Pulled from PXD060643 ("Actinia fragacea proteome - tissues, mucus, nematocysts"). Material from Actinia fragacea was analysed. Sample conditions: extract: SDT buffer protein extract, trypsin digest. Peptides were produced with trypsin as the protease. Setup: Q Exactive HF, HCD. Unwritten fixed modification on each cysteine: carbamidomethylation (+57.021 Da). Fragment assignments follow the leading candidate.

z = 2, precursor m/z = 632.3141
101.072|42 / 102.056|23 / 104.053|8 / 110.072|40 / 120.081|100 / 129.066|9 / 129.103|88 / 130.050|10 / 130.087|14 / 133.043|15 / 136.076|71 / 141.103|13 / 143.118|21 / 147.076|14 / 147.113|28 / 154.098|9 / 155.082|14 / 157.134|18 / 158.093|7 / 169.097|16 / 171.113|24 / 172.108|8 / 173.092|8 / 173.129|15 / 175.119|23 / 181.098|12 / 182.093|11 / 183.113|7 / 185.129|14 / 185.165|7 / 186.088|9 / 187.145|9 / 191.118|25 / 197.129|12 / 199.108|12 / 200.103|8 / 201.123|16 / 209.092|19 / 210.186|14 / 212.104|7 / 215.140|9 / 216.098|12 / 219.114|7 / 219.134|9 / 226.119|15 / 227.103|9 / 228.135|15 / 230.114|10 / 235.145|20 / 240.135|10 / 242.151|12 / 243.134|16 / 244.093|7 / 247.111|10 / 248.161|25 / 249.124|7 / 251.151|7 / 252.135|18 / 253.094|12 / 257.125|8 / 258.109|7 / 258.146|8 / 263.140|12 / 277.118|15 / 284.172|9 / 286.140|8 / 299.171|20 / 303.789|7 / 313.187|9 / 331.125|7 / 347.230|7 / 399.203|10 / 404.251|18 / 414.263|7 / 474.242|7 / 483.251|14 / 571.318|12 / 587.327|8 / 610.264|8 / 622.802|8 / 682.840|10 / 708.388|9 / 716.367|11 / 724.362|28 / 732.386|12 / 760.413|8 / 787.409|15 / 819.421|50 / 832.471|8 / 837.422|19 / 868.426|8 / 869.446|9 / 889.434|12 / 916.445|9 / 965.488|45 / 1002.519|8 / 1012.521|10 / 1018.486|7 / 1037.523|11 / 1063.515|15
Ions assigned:
147.113	y1
248.161	y2
347.230	y3
404.251	y4
732.386	y7
819.421	y8
1037.523	y10
227.103	b2
129.103	y1-H2O
130.087	y1-NH3
209.092	b2-H2O
102.056	a1
199.108	a2
240.135	int GVT-H2O
258.146	int GVT
120.081	imm. F
Assignment: EPAFSDNVGVTK (confidence 99%)
Modifications: none
Formula: C55H86N14O20
Backbone bonds with an ion: 7 of 11
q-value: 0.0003
From protein: Sushi, von Willebrand factor type A, EGF and pentraxin domain-containing protein 1-like (LOC116304347, A0A6P8IUS3)
Observed mass: 1262.614 Da
Peptide ends: one end was not made by the enzyme